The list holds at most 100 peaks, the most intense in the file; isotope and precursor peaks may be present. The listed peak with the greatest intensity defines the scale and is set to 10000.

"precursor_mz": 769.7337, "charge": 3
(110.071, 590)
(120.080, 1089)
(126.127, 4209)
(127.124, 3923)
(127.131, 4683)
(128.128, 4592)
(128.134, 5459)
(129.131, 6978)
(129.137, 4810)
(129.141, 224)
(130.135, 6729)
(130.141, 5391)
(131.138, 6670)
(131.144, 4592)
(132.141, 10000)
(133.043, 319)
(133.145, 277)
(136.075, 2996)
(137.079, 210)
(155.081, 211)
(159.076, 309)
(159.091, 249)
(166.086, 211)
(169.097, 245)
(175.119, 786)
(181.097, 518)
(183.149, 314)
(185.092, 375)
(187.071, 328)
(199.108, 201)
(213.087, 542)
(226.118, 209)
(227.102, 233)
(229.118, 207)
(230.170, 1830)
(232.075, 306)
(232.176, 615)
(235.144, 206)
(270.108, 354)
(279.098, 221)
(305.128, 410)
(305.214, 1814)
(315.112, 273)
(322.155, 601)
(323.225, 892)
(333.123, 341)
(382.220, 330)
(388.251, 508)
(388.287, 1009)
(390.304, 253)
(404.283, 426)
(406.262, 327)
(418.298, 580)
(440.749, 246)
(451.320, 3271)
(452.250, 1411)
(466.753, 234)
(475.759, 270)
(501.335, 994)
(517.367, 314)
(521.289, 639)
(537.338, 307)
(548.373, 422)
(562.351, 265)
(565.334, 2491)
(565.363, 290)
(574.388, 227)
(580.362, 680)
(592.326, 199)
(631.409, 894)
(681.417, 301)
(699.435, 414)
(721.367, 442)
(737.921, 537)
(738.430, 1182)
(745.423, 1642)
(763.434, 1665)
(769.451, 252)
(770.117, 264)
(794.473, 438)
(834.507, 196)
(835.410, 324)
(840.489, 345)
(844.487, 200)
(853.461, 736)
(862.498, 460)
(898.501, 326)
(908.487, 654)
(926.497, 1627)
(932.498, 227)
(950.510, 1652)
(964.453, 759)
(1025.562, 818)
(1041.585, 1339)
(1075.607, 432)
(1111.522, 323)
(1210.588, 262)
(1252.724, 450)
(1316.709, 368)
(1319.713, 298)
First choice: (+304.21)-M(+15.99)LPTYVC(+57.02)ATPDGTEK(+304.21)
Confidence: 0.99
Calculated monoisotopic mass: 2306.1784 Da | Intensity explained: 81% | Backbone bonds with an ion: 10 of 14 | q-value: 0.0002 | Neutral mass: 2306.179 Da | Residues whose order the peaks leave open: P3-T4, C7-T9, G12-T13
Peak identities: 451.32 y1 | 580.36 y2 | 738.43 y4 | 853.46 y5 | 950.51 y6 | 475.76 y6++ | 452.25 b1 | 565.33 b2 | 763.43 b4 | 926.50 b5 | 1025.56 b6 | 562.35 y2-H2O | 932.50 y6-H2O | 466.75 y6-H2O++ | 501.34 b2-CH4SO | 699.44 b4-CH4SO | 745.42 b4-H2O | 862.50 b5-CH4SO | 908.49 b5-H2O | 537.34 a2 | 898.50 a5 | 159.08 internal-GT | 181.10 internal-PT-H2O | 185.09 internal-PD-CO | 199.11 internal-PT | 213.09 internal-PD | 232.08 internal-C(+57.02)A | 270.11 internal-PDG | 315.11 internal-C(+57.02)AT-H2O | 333.12 internal-C(+57.02)AT | 133.04 imm(C(cam)) | 136.08 imm(Y) | 305.21 intact tag | 126.13 reporter | 127.12 reporter | 127.13 reporter | 128.13 reporter | 128.13 reporter | 129.13 reporter | 129.14 reporter | 129.14 reporter | 130.14 reporter | 130.14 reporter | 131.14 reporter | 131.14 reporter | 132.14 reporter | 133.15 reporter | 137.08 imm(Y) 13C

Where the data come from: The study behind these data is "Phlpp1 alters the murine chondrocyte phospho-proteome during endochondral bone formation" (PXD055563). The sample was sourced from Mus musculus. Experimental condition: material: chondrocytes; extract: total protein (unenriched); fraction: 05. The sample was digested using trypsin. The instrument in this experiment was Orbitrap Fusion Lumos.